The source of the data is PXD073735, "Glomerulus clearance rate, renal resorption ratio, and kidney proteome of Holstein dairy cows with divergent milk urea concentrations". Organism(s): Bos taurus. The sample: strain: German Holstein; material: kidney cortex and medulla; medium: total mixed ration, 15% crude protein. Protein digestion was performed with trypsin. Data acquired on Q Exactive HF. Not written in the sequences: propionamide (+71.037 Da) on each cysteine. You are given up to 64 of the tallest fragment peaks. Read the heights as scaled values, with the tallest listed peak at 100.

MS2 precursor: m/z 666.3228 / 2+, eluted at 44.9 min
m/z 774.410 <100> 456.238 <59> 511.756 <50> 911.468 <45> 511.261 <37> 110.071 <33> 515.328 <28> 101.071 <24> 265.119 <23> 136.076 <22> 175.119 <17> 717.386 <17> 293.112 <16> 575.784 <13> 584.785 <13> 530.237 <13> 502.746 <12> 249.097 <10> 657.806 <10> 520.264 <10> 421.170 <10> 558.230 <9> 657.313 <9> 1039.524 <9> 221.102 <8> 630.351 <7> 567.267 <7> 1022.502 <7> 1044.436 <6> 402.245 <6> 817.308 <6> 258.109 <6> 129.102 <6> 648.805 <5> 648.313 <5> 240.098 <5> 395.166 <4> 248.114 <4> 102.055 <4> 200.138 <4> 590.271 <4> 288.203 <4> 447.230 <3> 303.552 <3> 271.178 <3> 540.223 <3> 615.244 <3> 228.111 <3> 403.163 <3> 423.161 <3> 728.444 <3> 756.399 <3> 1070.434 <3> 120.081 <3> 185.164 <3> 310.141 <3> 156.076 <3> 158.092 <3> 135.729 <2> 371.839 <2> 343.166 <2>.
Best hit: YEQHGSDLNLR
Chance of being right: 99%
Close rivals: none in contention
Formula: C56H86N18O20 | Calculated monoisotopic mass: 1330.6266 Da | Error: +3.4 ppm | Cleavages seen: 10 of 10 | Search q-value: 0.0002 | Source protein: Glucose-6-phosphate isomerase (GPI, Q3ZBD7) | Residues the ladder does not order: none
Fragment matches:
* 101.07 = Q immonium
* 102.06 = E immonium
* 110.07 = H immonium
* 136.08 = Y immonium
* 158.09 = y1-NH3
* 175.12 = y1
* 240.10 = internal EQ-H2O
* 258.11 = internal EQ
* 265.12 = a2
* 271.18 = y2-NH3
* 288.20 = y2
* 293.11 = b2
* 395.17 = internal EQH
* 402.25 = y3
* 403.16 = b3-H2O
* 421.17 = b3
* 447.23 = y8-H2O^2
* 456.24 = y8^2
* 511.26 = y9-H2O^2
* 511.76 = y9-NH3^2
* 515.33 = y4
* 520.26 = y9^2
* 530.24 = a4
* 540.22 = b4-H2O
* 558.23 = b4
* 575.78 = y10-H2O^2
* 584.79 = y10^2
* 615.24 = b5
* 630.35 = y5
* 657.31 = prec-H2O^2
* 657.81 = prec-NH3^2
* 717.39 = y6
* 756.40 = y7-H2O
* 774.41 = y7
* 817.31 = b7
* 911.47 = y8
* 1022.50 = y9-NH3
* 1039.52 = y9
* 1044.44 = b9